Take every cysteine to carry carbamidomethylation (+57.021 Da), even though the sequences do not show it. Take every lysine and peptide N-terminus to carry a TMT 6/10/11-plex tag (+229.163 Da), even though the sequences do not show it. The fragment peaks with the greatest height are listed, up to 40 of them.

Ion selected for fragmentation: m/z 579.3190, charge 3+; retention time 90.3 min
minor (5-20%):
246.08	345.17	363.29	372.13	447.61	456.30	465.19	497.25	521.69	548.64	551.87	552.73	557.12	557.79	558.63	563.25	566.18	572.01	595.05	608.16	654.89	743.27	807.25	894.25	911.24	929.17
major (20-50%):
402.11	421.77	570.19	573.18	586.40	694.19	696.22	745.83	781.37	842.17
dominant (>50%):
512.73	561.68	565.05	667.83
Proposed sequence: SEPTVVSLEYGVAR
Est. probability: 99%
Other contenders: none found
PTMs: only the fixed ones; Formula: C74[13C]4H127N18[15N]O25; Monoisotopic mass: 1734.9355 Da; Protein match: Phosphatidylinositol-3,5-bisphosphate 3-phosphatase MTMR6 (Mtmr6, Q8VE11); Taxon: Mus musculus; Observed mass: 1734.935 Da; Order not shown by the fragments: S1-V5
Fragment annotation:
y(2)	246.08
y(3)	345.17
y(4)	402.11
y(5)	565.05
y(6)	694.19
y(7)	807.25
y(8)	894.25
y(8)++	447.61
y(9)++	497.25
b(5)	743.27
b(5)++	372.13
b(6)++	421.77
b(7)++	465.19
b(8)++	521.69
b(9)++	586.40
b(10)++	667.83
b(11)++	696.22
b(12)++	745.83
b(13)++	781.37
b(7)-H2O++	456.30
b(8)-H2O++	512.73
prec-H2O+++	573.18
y(5) M+1	566.18

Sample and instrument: Organism of origin: Mus musculus. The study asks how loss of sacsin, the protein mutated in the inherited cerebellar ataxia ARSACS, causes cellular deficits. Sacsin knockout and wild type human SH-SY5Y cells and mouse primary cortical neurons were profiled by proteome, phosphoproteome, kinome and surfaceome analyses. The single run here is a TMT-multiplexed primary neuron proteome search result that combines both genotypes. Peptides were produced with trypsin as the protease. The data were collected using CID fragmentation. MS2 resolution: low (0.5 m/z tolerance).